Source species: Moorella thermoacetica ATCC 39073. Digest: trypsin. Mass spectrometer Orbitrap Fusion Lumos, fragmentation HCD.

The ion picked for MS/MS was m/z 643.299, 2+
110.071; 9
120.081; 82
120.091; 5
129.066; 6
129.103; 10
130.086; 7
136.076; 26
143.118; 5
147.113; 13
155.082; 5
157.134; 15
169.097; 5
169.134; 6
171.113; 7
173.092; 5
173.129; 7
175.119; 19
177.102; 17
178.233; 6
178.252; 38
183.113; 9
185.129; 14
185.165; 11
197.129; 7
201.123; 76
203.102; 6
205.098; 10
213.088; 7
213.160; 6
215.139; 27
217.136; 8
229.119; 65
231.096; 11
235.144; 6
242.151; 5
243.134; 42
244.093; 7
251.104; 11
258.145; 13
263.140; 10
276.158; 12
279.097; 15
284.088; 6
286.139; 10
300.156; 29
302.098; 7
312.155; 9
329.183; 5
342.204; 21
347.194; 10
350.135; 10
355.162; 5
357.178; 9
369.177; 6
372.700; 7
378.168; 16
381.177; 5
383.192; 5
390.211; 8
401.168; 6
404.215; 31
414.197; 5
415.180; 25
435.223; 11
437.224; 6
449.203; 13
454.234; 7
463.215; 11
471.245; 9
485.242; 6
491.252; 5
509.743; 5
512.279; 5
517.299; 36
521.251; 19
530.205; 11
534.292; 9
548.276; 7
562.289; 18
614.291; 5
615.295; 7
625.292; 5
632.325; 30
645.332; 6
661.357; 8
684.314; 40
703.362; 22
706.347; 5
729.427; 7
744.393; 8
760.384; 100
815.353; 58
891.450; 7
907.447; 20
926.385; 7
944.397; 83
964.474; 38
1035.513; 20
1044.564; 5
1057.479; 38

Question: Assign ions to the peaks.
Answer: imm(Y) 136.076 | y(1)+ 175.119 | a(2)+ 201.123 | b(2)+ 229.119 | b(3)+ 342.204 | y(3)+ 390.211 | b(4)+ 471.245 | y(4)+ 521.251 | y(5)+ 684.314 | y(6)+ 815.353 | y(7)-H2O+ 926.385 | y(7)+ 944.397 | y(8)+ 1057.479

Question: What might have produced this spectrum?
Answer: {"DIIEMYMNTR": "99%"}

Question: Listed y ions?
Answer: y1, y3, y4, y5, y6, y7 and y8.

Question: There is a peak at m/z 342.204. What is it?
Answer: m/z 342.204, ion b(3)+, the first 3 residues (DII), charge 1+.

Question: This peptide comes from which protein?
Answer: Glutamyl-tRNA(Gln) amidotransferase subunit A (gatA, Q2RGY4), residues 337 to 346 (not unique: other genes encoding it, 1).